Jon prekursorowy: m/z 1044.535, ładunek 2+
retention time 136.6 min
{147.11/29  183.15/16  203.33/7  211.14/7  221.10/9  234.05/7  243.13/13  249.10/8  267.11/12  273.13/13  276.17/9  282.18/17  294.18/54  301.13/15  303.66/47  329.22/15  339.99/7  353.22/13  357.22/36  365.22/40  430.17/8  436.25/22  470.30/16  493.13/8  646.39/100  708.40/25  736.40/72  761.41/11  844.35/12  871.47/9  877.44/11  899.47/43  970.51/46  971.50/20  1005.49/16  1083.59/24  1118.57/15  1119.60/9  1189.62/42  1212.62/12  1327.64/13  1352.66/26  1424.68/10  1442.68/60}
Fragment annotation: y1 +K 147.11, y2 +F 294.18, y3 +A 365.22, y4 +A 436.25, y6 +PL 646.39, y7 +D 761.41, y9 +ED 1005.49, y10 +L 1118.57, y11 +A 1189.62, y12 +Y 1352.66, b4 470.30, b6 +EH 736.40, b7 +Y 899.47, b8 +A 970.51, b9 +L 1083.59, b10 +E 1212.62, b11 +D 1327.64, b12 +D 1442.68, b17^2+ 971.50, y2-H2O 276.17, b12-H2O 1424.68, a7 871.47, int(PL-CO) 183.15, int(PL) 211.14, int(LE) 243.13, int(EH-H2O) 249.10, int(EH) 267.11, int(HY-CO) 273.13, int(PLA) 282.18, int(HY) 301.13, int(PLAA) 353.22, int(EHY) 430.17
Top candidate: RTVLEHYALEDDPLAAFK (confidence 99%)
PTMs: none
Calculated mass: 2087.0688 Da
Bonds covered: 12 of 17
From protein: Mitochondrial import inner membrane translocase subunit TIM50 (TIMM50, Q3ZCQ8)
Position in protein: 295-312
Organism: Homo sapiens
Precursor neutral mass: 2087.055 Da
Order taken from the database: R1-L4, E5-H6, P13-L14

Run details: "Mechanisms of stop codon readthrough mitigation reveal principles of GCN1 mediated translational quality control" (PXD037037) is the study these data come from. The study covers Caenorhabditis elegans and Homo sapiens. The digestion used trypsin. Setup: Q Exactive HF, HCD.